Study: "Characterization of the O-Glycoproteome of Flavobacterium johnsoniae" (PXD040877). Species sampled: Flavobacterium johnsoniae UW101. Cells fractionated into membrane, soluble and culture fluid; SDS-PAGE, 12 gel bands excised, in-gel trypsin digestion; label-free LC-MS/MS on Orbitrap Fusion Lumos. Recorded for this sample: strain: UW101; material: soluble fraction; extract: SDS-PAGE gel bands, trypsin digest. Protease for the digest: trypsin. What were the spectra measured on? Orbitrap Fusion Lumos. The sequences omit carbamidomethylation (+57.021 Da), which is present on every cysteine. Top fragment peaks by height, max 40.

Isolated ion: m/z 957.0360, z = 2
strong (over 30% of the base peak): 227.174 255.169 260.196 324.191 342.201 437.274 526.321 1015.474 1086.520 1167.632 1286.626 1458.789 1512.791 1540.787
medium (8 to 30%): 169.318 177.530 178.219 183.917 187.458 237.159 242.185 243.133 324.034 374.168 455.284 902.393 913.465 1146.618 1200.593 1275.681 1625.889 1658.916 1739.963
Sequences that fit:
* [+42.0106]-LVSLALEERNPFEIIK	40%
Neutral mass: 1912.057 Da
Peak identities: 227.174 is a2, 237.159 is b2-H2O, 242.185 is y2-H2O, 243.133 is internal-LE, 255.169 is b2, 260.196 is y2, 324.191 is b3-H2O, 342.201 is b3, 374.168 is internal-PFE, 437.274 is b4-H2O, 455.284 is b4, 526.321 is b5, 1167.632 is b10, 1458.789 is y12, 1512.791 is a13, 1540.787 is b13, 1658.916 is y14, 1739.963 is y15-H2O